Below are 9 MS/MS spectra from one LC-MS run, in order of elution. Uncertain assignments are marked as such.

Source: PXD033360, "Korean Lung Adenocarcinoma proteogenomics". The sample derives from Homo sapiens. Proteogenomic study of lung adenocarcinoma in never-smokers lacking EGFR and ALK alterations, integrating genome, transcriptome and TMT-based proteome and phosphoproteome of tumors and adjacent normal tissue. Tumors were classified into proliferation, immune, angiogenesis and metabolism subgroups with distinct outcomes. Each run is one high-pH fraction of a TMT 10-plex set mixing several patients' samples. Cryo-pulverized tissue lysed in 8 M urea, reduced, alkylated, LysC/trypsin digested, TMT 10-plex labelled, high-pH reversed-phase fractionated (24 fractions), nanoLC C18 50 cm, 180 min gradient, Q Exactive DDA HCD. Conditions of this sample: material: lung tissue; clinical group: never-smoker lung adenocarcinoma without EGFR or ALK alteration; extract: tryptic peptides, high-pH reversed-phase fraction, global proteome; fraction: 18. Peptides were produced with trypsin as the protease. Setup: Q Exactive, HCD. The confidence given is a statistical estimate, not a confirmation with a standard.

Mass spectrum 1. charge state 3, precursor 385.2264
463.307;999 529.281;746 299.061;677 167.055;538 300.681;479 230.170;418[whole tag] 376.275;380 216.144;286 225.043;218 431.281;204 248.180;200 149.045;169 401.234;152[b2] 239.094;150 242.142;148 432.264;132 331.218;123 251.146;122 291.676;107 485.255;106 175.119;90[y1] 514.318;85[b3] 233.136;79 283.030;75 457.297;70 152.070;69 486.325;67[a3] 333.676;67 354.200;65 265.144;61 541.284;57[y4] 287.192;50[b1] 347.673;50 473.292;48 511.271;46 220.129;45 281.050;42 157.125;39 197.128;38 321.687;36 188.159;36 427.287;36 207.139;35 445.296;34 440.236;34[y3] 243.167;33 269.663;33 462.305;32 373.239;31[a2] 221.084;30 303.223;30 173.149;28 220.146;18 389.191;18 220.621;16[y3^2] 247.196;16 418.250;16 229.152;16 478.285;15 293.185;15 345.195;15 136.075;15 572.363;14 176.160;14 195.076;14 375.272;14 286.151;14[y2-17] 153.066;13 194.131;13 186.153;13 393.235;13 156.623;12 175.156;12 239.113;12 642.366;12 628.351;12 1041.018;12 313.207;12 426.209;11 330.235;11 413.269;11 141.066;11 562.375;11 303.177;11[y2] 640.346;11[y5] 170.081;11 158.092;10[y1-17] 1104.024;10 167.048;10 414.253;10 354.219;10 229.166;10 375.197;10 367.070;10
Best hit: (tmt)-GNLVTHQR
Estimated probability: 0.80
Not ruled out: something unlisted, probability 0.20

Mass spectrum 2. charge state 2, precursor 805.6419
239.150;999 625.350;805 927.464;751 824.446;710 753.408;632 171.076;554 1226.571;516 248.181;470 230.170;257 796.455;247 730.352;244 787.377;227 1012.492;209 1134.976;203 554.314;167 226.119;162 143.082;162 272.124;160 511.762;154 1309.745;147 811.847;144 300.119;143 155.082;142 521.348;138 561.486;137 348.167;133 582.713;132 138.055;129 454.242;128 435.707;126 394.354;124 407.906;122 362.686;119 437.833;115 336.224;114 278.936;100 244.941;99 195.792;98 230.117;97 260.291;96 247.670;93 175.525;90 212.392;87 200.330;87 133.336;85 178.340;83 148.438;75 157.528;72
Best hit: unknown

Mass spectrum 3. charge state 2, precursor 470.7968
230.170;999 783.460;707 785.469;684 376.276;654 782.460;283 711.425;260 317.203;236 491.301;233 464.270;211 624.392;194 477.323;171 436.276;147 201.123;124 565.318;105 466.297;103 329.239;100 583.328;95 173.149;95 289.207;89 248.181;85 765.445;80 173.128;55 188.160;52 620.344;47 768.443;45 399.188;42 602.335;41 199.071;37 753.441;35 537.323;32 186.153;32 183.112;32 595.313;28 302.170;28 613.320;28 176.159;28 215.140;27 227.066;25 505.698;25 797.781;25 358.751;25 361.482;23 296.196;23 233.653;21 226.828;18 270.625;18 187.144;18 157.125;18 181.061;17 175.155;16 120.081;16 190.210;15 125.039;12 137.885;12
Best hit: unidentified

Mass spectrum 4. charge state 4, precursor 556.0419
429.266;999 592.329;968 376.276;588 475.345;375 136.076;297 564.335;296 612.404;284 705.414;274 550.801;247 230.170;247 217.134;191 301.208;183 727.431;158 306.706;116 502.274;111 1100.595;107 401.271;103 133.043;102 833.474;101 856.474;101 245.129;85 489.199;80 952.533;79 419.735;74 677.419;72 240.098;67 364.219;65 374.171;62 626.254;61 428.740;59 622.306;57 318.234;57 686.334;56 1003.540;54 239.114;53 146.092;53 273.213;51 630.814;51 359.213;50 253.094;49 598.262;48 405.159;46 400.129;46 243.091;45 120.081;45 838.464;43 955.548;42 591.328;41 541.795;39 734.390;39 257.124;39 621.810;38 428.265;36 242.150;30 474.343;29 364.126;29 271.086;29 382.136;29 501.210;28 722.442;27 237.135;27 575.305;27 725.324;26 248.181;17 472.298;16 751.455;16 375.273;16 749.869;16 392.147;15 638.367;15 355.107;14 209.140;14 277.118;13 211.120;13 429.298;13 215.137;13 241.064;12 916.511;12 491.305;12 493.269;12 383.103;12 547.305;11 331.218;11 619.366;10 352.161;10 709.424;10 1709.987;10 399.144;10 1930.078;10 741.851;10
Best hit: no peptide assigned

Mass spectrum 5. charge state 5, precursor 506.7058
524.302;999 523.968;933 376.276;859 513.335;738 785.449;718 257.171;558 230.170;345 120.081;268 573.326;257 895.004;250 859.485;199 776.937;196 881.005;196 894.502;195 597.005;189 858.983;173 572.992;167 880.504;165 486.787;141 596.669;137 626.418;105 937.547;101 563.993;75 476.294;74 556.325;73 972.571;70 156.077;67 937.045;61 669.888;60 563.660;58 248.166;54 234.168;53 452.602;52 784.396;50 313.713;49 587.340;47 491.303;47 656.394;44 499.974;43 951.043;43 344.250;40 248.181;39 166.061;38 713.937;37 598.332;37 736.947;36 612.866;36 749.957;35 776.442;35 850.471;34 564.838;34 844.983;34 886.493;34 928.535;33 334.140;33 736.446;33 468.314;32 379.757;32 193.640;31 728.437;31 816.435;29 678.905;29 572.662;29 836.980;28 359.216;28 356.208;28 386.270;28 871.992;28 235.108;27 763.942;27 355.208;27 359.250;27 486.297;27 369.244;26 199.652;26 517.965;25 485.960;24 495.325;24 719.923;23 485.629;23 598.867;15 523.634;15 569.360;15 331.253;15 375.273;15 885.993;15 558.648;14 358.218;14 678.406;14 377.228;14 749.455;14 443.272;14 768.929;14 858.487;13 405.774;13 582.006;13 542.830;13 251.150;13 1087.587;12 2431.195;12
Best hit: no peptide assigned

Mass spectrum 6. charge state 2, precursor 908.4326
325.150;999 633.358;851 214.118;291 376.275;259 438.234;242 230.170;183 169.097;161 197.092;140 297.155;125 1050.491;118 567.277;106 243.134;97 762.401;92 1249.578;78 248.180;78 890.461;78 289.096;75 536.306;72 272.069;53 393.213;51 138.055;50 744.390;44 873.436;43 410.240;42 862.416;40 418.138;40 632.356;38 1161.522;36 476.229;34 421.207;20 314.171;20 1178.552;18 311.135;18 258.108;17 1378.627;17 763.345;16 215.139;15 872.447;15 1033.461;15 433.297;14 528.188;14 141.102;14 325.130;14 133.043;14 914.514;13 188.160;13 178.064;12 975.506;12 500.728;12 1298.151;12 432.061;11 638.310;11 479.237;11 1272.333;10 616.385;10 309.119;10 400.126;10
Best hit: unknown

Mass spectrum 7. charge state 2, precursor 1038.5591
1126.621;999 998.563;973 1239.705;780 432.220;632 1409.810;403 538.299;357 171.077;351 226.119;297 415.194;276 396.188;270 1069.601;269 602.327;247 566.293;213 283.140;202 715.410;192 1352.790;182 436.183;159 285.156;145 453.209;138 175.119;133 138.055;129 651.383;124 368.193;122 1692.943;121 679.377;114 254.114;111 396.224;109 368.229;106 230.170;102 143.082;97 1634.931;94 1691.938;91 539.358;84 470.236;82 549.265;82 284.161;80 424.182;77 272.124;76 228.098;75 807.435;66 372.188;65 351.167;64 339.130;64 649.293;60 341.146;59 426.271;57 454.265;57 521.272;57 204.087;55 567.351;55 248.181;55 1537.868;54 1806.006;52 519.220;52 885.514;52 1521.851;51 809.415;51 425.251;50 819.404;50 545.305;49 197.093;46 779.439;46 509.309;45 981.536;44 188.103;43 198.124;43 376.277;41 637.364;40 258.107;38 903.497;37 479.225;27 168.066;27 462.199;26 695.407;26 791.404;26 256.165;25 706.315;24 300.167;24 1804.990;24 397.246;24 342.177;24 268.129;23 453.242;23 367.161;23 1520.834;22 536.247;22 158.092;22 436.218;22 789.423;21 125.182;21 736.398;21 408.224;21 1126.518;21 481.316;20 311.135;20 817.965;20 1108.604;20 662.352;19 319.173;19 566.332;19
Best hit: unassigned

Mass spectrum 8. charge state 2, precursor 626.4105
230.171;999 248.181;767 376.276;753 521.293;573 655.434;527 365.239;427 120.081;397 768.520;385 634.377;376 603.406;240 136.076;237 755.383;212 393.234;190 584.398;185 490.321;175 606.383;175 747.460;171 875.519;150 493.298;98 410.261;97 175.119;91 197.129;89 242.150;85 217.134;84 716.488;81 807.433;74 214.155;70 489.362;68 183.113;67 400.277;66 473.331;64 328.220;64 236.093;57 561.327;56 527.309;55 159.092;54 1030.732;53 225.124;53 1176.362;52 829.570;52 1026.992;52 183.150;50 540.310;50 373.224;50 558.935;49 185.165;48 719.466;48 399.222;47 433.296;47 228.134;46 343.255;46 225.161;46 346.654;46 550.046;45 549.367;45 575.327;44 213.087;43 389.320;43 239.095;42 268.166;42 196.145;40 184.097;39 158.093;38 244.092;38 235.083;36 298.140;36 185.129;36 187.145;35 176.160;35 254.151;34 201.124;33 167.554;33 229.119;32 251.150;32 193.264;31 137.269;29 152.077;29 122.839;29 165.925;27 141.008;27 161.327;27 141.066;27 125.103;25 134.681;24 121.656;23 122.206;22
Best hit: no peptide assigned

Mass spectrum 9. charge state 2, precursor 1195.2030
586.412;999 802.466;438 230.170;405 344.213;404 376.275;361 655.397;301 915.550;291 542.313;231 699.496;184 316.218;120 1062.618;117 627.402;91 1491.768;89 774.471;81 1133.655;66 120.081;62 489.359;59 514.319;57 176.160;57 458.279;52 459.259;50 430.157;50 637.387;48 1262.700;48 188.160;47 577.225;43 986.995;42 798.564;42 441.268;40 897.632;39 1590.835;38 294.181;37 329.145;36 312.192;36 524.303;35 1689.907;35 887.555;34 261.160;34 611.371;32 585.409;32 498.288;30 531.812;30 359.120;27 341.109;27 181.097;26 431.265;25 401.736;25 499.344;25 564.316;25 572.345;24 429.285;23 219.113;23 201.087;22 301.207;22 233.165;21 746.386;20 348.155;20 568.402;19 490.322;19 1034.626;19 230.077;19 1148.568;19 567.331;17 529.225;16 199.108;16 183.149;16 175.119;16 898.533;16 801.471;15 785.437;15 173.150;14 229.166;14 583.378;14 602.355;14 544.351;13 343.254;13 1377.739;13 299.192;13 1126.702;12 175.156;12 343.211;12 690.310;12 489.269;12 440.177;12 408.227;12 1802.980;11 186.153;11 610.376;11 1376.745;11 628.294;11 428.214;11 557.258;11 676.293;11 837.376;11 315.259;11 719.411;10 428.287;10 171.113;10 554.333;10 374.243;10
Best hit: unassigned